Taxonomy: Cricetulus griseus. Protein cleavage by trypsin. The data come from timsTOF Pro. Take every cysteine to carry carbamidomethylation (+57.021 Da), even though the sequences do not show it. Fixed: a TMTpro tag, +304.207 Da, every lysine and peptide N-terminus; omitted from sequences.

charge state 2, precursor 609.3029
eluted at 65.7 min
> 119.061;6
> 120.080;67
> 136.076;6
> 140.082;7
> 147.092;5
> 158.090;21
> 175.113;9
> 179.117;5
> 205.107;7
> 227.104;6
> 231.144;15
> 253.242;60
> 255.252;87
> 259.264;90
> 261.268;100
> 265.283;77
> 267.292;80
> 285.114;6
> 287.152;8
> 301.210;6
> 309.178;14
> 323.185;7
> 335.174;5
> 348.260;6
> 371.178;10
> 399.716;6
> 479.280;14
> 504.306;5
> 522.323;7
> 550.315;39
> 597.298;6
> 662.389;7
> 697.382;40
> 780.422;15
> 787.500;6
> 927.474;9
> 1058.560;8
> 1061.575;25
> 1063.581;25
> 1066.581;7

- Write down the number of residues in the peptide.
  Its length is 9 residues.

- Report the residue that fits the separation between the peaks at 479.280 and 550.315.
  Subtraction gives 71.035, which matches the residue mass of alanine (A) (71.037).

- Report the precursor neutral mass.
  1216.591 Da, which is the difference m/z − 1.00728 multiplied by 2.

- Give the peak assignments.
  b2 +SS = 479.28 | b3 +A = 550.32 | b4 +F = 697.38 | b6 +TE = 927.47 | b5-H2O = 780.42 | a3 = 522.32 | imm. F = 120.08

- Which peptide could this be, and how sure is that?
  SSAFTEASN (95%)

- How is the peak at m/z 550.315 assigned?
  That's b3 at m/z 550.315, in other words the first 3 residues (SSA), charge 1+.

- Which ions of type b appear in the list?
  b2, b3, b4 and b6.

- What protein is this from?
  Coiled-coil domain-containing protein 186 (Ccdc186, A0A9J7FL24), residues 142 to 150 (shared; other genes: 1).

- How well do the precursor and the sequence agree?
  That is an error of +1.3 ppm, since the calculated m/z is 609.3021.